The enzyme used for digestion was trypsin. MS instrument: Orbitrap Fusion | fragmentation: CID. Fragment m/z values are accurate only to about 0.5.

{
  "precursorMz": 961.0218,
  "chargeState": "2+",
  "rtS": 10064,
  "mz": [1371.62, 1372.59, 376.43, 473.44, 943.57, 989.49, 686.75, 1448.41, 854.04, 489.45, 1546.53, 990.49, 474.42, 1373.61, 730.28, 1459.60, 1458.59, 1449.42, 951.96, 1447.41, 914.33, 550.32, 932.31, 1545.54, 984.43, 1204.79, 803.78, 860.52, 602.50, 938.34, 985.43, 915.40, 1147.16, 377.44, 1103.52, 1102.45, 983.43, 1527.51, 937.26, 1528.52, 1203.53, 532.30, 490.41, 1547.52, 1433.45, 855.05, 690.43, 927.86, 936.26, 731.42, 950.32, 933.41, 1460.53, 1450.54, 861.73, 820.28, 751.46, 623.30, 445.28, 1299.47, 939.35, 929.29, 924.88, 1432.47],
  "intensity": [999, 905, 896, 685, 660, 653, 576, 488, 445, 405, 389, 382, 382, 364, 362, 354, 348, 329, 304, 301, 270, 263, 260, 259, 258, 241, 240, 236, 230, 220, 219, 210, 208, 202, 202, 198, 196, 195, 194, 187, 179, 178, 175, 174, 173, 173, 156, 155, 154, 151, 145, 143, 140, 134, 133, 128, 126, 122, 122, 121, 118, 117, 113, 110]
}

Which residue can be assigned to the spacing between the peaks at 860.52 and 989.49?
Here the gap is 128.97, a match for glutamate (E) with its residue mass of 129.04.

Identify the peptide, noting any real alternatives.
DVTFSPATIEEELIK[+229.1629]
Conf.: very strong

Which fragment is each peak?
| m/z | ion |
|---|---|
| 376.43 | y(1) |
| 377.44 | y(1)+i |
| 445.28 | b(4)-18 |
| 489.45 | y(2) |
| 490.41 | y(2)+i |
| 532.30 | b(5)-18 |
| 550.32 | b(5) |
| 602.50 | y(3) or y(8)^2 |
| 686.75 | y(10)^2 |
| 730.28 | y(11)^2 |
| 854.04 | y(13)^2 |
| 860.52 | y(5) |
| 914.33 | b(9)-18 |
| 932.31 | b(9) |
| 933.41 | b(9)+i |
| 951.96 | prec-18^2 |
| 989.49 | y(6) |
| 990.49 | y(6)+i |
| 1102.45 | y(7) |
| 1203.53 | y(8) |
| 1371.62 | y(10) |
| 1372.59 | y(10)+i |
| 1432.47 | b(13) |
| 1458.59 | y(11) |
| 1459.60 | y(11)+i |
| 1527.51 | b(14)-18 |
| 1528.52 | b(14)-18+i |
| 1545.54 | b(14) |

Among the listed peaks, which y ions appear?
y1, y2, y5, y6, y7, y8, y10, y11 and y13.

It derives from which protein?
Mesencephalic astrocyte-derived neurotrophic factor (Manf, Q9CXI5), residues 45 to 59.